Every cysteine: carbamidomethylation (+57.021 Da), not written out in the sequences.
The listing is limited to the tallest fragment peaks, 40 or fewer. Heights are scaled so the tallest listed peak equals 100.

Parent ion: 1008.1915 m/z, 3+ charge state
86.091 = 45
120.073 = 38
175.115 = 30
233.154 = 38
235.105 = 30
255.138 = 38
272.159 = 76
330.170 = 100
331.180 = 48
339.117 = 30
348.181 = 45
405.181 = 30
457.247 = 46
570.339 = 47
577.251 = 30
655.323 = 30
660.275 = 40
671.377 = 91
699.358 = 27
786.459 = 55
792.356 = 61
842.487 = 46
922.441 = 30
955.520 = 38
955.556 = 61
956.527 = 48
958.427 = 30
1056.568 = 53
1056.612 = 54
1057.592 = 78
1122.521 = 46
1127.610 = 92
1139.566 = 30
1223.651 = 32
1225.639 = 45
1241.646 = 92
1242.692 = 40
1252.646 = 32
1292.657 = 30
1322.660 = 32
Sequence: LSFISKDFSNISLDTLNATNGLTLNAPR
Confidence: probable, 90%
PTMs: none; Precursor error: -8.1 ppm; Cleavages seen: 9 of 27; From protein: Toxin (EC547_03065, A0AB37V065); Protein's organism: Helicobacter pylori; Neutral mass: 3021.553 Da; Order not fixed by the main ion series: L1-N10, S12-L16, N20-L22, T23-L24, N25-P27
Ion assignments: 175.115 = y(1) | 272.159 = internal-GLT | 457.247 = y(4) | 671.377 = y(6) | 955.520 = y(9) | 1056.568 = y(10) | 1127.610 = y(11) | 1139.566 = b(10) | 1241.646 = y(12) | 1252.646 = b(11) | 1322.660 = b(12)-NH3

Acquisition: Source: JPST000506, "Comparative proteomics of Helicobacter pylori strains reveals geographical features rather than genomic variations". Sample conditions: organism: Helicobacter pylori. The protein sample was treated with trypsin for digestion.